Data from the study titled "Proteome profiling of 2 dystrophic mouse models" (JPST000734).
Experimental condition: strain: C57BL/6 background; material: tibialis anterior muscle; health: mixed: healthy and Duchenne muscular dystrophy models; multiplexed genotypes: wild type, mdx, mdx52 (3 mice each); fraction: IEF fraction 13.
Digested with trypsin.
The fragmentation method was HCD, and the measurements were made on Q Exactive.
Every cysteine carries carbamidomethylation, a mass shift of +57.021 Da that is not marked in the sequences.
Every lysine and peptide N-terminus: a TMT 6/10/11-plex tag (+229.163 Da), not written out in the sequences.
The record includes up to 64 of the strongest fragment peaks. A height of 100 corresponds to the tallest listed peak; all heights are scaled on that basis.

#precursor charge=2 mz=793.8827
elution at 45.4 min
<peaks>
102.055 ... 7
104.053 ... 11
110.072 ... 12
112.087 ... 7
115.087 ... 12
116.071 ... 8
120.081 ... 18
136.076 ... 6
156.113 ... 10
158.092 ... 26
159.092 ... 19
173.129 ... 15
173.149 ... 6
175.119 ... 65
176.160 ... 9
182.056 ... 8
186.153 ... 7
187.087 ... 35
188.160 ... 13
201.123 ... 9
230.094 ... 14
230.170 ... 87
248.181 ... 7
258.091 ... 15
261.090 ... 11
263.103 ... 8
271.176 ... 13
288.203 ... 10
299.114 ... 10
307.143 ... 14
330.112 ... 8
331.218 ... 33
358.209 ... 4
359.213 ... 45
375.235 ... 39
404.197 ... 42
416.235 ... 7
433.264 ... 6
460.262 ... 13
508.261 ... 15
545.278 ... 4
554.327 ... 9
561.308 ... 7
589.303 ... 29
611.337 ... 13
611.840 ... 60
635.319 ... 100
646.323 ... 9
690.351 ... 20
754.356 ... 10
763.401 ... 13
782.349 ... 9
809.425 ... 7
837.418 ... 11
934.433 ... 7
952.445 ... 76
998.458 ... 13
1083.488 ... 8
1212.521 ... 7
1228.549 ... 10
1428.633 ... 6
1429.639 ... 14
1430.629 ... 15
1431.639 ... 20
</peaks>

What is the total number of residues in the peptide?
Residues: 11.

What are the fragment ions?
y1 +R: 175.119
y2 +L: 288.203
y3 +S: 375.235
y5 +ME: 635.319
y8 +TFD: 998.458
y10 +TE: 1228.549
b1 +E: 359.213
b2 +T: 460.262
b3 +E: 589.303
b4 +T: 690.351
b5 +F: 837.418
b6 +D: 952.445
b7 +M: 1083.488
b8 +E: 1212.521
y1-17: 158.092
y2-17: 271.176
y3-17: 358.209
b6-18: 934.433
a1: 331.218
a3: 561.308
a5: 809.425
SL-28 internal: 173.129
SL internal: 201.123
ME internal: 261.090
FD internal: 263.103
imm. E: 102.055
imm. M: 104.053
imm. R-17: 112.087
imm. F: 120.081
tag ion: 230.170

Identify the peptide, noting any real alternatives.
ETETFDMESLR - high, 99%

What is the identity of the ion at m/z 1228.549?
At m/z 1228.549: y10, corresponding to the last 10 residues (TETFDMESLR), charge 1+.

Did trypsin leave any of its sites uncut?
No missed cleavages.